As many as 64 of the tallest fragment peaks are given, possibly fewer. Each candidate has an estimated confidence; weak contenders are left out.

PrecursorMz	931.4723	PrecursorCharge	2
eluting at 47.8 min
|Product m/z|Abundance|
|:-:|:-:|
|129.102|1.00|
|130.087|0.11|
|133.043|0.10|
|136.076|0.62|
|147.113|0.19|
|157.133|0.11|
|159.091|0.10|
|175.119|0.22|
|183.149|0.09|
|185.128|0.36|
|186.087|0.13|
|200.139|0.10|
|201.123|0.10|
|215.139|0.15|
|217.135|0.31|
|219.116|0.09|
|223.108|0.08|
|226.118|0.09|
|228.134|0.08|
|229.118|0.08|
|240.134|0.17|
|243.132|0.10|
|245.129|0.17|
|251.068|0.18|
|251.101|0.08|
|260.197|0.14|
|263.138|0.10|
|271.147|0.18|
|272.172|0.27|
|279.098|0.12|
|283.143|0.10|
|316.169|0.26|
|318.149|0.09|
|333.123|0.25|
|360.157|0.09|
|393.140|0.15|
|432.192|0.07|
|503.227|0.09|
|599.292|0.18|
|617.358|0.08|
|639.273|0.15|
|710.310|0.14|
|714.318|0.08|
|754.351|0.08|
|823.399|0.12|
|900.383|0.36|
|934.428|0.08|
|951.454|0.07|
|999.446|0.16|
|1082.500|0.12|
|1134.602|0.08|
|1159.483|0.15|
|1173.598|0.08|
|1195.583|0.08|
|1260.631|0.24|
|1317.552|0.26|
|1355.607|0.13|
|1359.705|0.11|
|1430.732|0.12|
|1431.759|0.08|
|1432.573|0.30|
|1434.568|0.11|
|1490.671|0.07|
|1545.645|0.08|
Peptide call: GQM[Oxidation]VAVSAQELDELDLK [0.90]
Mods: oxidation on M3; Elemental formula: C78H132N20O30S; Monoisotopic mass: 1860.9139 Da; Precursor mass error: +8.7 ppm; Precursor neutral mass: 1860.930 Da; Residues whose order the peaks leave open: G1-Q2, A8-D12, E13-D15
Peak assignments: 129.102 y1-H2O, 130.087 y1-NH3, 147.113 y1, 186.087 b2, 260.197 y2, 333.123 b3, 432.192 b4, 503.227 b5, 617.358 y5, 999.446 b10-H2O, 1173.598 y10, 1260.631 y11, 1359.705 y12, 1430.732 y13

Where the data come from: Experimental condition: organism: Heteractis magnifica; material: tentacle tissue. For digestion, trypsin was used. Measured on Q Exactive (HCD).